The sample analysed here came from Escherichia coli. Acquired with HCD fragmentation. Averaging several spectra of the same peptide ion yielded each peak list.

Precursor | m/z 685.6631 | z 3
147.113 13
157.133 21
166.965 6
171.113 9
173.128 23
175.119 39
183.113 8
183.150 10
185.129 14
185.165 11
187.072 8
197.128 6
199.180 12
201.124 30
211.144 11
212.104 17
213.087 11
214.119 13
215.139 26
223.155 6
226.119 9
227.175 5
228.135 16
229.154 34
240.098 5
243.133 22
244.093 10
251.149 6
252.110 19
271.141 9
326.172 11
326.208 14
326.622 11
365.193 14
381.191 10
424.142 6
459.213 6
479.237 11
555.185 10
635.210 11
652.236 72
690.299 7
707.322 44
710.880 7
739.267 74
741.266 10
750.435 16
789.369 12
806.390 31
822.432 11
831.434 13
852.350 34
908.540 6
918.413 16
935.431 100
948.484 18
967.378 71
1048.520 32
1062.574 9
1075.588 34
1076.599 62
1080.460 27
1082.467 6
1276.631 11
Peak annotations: [(175.119, "y1 +R"), (252.110, "b2 +NH"), (365.193, "b3 +L"), (479.237, "b4 +N"), (707.322, "b7 +GNG"), (806.390, "b8 +V"), (935.431, "b9 +E"), (1048.520, "b10 +I"), (1276.631, "b12 +ID"), (690.299, "b7-NH3"), (789.369, "b8-NH3"), (918.413, "b9-NH3"), (459.213, "b9-H2O²⁺"), (271.141, "int NGV")]
Proposed sequence: NHLNGNGVEIIDISPM(ox)GCR [confident, 98%]
Modified residues: oxidation on M16
Residues the ladder does not order: N1-H2, G5-G7, I11-D12, I13-C18